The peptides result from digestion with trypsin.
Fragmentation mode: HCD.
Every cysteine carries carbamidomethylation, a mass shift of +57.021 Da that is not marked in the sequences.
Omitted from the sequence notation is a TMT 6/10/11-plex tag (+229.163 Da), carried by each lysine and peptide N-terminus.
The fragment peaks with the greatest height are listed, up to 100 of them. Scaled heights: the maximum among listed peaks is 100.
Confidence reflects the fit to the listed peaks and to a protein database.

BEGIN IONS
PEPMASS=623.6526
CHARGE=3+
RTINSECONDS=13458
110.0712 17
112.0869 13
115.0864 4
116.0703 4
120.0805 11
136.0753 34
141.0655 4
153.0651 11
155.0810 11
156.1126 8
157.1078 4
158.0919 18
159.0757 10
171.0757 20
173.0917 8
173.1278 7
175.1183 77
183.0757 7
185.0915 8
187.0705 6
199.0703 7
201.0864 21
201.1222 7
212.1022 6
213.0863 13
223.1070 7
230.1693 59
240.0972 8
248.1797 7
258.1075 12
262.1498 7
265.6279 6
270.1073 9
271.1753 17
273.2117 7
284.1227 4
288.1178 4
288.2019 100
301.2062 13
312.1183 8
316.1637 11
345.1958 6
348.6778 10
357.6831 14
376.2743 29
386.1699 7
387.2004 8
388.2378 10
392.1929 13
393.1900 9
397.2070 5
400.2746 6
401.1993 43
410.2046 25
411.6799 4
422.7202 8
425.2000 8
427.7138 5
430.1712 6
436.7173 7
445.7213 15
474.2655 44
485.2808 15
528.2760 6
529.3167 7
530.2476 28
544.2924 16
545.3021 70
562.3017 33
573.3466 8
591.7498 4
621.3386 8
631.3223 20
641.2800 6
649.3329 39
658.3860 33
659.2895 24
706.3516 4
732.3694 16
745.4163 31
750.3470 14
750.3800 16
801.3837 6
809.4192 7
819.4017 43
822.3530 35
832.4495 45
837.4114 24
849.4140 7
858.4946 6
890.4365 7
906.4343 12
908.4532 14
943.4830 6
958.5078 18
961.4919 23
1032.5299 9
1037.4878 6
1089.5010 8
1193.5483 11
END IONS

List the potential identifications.
ASSSSTSAESSIAGELR
Chance of being right: 0.99

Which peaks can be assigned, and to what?
112.0869 (imm R-NH3); 141.0655 (internal SA-H2O); 157.1078 (y1-H2O); 158.0919 (y1-NH3); 159.0757 (internal SA); 173.0917 (internal AE-CO); 173.1278 (internal SI-CO); 175.1183 (y1); 183.0757 (internal AE-H2O); 187.0705 (internal GE); 201.0864 (internal AE); 201.1222 (internal SI); 230.1693 (tag ion); 240.0972 (internal AGE-H2O); 258.1075 (internal AGE); 270.1073 (internal SAE-H2O); 271.1753 (y2-NH3); 273.2117 (a1); 288.1178 (internal SAE); 288.2019 (y2); 301.2062 (b1); 388.2378 (b2); 474.2655 (y4); 528.2760 (y5-NH3); 544.2924 (b4-H2O); 545.3021 (y5); 562.3017 (b4); 621.3386 (a5); 631.3223 (b5-H2O); 649.3329 (b5); 658.3860 (y6); 732.3694 (b6-H2O); 745.4163 (y7); 750.3800 (b6); 809.4192 (a7); 819.4017 (b7-H2O); 832.4495 (y8); 837.4114 (b7); 890.4365 (b8-H2O); 908.4532 (b8); 943.4830 (y9-H2O); 961.4919 (y9); 1032.5299 (y10); 1037.4878 (b9); 1193.5483 (b11-H2O)

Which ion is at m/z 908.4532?
The signal at m/z 908.4532 corresponds to b8, namely the first 8 residues (ASSSSTSA), charge 1+.

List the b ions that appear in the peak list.
b1, b2, b4, b5, b6, b7, b8 and b9.

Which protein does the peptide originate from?
Cyclic nucleotide-binding domain-containing protein (CHLRE_06g278650v5, A0A2K3DPH1), residues 173 to 189.

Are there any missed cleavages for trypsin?
Missed sites: 0.